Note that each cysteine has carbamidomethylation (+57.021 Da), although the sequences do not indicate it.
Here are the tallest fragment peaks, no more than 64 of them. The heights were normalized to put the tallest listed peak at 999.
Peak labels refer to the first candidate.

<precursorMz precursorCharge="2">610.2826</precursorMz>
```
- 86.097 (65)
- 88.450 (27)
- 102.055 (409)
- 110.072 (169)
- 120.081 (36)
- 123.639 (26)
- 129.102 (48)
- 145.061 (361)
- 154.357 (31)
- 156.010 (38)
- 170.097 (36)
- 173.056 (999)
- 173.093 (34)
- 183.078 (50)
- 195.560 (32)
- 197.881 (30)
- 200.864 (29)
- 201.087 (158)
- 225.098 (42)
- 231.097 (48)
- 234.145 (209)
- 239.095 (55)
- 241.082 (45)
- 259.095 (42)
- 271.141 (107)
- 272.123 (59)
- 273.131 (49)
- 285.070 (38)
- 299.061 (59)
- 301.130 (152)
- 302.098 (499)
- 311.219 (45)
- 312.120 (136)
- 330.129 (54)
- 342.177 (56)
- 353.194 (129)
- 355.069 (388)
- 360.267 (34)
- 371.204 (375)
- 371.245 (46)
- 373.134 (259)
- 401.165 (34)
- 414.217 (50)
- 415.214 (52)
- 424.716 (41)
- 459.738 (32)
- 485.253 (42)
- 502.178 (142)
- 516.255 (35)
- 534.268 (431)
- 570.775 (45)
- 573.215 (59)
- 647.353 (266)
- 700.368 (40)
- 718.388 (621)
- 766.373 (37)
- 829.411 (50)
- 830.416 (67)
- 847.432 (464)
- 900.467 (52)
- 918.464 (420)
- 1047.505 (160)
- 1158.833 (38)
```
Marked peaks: y2+ (234.145), y3+ (371.204), y4+ (534.268), y5+ (647.353), y6+ (718.388), y7+ (847.432), y8+ (918.464), y8++ (459.738), y9+ (1047.505), b1+ (173.056), b2+ (302.098), b3+ (373.134), b4+ (502.178), b5+ (573.215), y1-H2O+ (129.102), y3-H2O+ (353.194), y4-H2O+ (516.255), y7-H2O++ (415.214), a1+ (145.061), int(EA-CO) (173.093), int(EA-H2O) (183.078), int(EA) (201.087), int(HS) (225.098), int(AEA) (272.123), int(YH) (301.130), int(EAE-H2O) (312.120), int(EAE) (330.129), int(EAEA) (401.165), int(LYH) (414.217), int(ALYH) (485.253), imm L/I (86.097), imm E (102.055), imm H (110.072)
Peptide candidates:
1) [Carbamyl]-EEAEALYHSK (confidence 99%)
Mods: carbamylation on the N-terminus
Elemental formula: C52H78N14O20
Calculated monoisotopic mass: 1218.5517 Da
Precursor mass error: -0.8 ppm
Share of listed intensity explained: 81%
Cleavages seen: 8 of 9
Protein: Keratin, type II cytoskeletal 2 epidermal (KRT2, P35908)
Residues: 365-374
Precursor neutral mass: 1218.551 Da
Residues whose order the peaks leave open: S9-K10

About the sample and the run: Taxon: Homo sapiens. Sample conditions: strain: U2OS; extract: His10-SUMO-2 conjugate purification (denaturing). enzyme=trypsin. Fragmentation: HCD.